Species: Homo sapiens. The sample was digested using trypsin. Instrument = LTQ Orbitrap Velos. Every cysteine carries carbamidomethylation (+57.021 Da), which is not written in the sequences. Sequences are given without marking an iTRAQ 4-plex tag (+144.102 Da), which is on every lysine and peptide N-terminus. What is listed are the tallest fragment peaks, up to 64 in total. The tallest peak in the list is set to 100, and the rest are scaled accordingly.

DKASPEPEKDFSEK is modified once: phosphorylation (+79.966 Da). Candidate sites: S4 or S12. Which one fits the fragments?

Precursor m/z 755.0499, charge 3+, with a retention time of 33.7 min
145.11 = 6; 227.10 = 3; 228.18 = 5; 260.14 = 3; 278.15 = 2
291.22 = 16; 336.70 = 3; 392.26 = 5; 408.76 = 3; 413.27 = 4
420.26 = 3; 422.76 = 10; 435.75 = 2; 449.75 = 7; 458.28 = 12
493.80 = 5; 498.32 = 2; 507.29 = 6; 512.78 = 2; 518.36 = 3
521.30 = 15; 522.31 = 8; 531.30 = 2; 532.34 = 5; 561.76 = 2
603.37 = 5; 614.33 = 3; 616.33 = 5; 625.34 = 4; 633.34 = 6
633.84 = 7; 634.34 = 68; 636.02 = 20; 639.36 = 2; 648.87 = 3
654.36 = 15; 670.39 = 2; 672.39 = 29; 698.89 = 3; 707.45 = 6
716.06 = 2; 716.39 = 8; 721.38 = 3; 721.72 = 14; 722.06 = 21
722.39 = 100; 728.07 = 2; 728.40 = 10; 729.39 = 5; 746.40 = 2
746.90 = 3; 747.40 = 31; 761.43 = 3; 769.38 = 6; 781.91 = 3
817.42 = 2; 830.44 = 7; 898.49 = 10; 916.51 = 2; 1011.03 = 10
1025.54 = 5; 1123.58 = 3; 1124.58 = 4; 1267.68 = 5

Compatible with y8 2+ at 634.34, y4 at 654.36 and y10 2+ at 747.40: S4. Not compatible: S12. The modification is assigned to S4: DKAS[Phospho]PEPEKDFSEK.

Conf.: very strong, 99%
Fragment assignments: y1 = 291.22, y2 = 420.26, y3 = 507.29, y4 = 654.36, y5 = 769.38, y6 2+ = 521.30, y8 = 1267.68, y8 2+ = 634.34, y10 2+ = 747.40, b1 = 260.14, b2 = 532.34, b3 = 603.37, y8-H2O 2+ = 625.34, y11-H3PO4 2+ = 781.91, y12-H3PO4 2+ = 817.42, b4-H3PO4 = 672.39, b4-H3PO4 2+ = 336.70, b6-H3PO4 = 898.49, b6-H3PO4 2+ = 449.75, b8-H3PO4 = 1124.58, p-H3PO4 3+ = 722.39, int. PE = 227.10, int. PEKD = 614.33, cleaved tag = 145.11